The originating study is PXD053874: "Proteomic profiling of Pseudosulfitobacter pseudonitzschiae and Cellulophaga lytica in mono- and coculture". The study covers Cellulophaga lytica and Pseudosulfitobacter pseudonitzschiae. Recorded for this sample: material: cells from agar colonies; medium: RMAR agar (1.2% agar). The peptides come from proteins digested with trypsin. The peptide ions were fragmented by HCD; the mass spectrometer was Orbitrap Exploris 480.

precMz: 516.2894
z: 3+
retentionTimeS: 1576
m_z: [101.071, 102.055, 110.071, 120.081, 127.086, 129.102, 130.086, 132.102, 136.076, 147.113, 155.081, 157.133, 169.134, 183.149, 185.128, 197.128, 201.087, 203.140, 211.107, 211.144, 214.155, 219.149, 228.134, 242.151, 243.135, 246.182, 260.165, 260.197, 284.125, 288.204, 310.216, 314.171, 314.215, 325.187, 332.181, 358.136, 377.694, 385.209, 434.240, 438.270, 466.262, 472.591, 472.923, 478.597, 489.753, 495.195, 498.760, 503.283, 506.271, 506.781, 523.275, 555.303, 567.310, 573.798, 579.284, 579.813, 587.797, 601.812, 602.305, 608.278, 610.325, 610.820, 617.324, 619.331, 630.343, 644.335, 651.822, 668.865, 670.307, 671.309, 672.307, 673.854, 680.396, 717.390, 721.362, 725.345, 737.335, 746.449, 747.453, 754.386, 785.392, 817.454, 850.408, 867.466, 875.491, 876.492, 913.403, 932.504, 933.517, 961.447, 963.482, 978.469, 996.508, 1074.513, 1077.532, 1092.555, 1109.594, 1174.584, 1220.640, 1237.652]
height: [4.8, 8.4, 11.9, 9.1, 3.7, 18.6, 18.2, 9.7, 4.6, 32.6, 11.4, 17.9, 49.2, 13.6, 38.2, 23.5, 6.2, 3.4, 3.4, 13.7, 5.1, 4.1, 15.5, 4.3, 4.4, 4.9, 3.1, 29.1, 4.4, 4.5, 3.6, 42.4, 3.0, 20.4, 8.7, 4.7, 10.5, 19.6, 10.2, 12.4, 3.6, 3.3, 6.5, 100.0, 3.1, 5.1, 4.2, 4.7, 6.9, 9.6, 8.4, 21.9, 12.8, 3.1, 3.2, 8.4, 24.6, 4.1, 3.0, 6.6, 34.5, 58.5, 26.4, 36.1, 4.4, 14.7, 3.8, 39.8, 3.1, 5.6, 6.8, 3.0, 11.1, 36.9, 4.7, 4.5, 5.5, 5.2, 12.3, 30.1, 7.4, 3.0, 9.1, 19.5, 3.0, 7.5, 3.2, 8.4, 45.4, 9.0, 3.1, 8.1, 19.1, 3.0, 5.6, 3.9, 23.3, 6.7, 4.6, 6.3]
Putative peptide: LPVQLEIHNNEIK
Confidence: strong
Competing matches: none in contention
Modified residues: none
Formula: C69H115N19O21
Backbone bonds with an ion: 12 of 12
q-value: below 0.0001
Order not shown by the fragments: none
Peak identities: imm Q 101.071, imm E 102.055, imm H 110.071, y1-H2O 129.102, y1-NH3 130.086, y1 147.113, int PV-CO 169.134, a2 183.149, int PV 197.128, b2 211.144, int QL-CO 214.155, int VQ 228.134, int QL 242.151, int LE 243.135, y2 260.197, b3 310.216, int PVQ 325.187, int NNE 358.136, y6++ 377.694, y7++ 434.240, b4 438.270, y12+++ 478.597, y8-H2O++ 489.753, int HNNE 495.195, y8++ 498.760, y4 503.283, y9++ 555.303, int PVQLE 567.310, b10++ 579.813, y10-H2O++ 610.325, y10-NH3++ 610.820, y5 617.324, y10++ 619.331, b11++ 644.335, y11++ 668.865, b6 680.396, y12++ 717.390, y6 754.386, y7 867.466, y8 996.508, y9-NH3 1092.555, y9 1109.594, y10-NH3 1220.640, y10 1237.652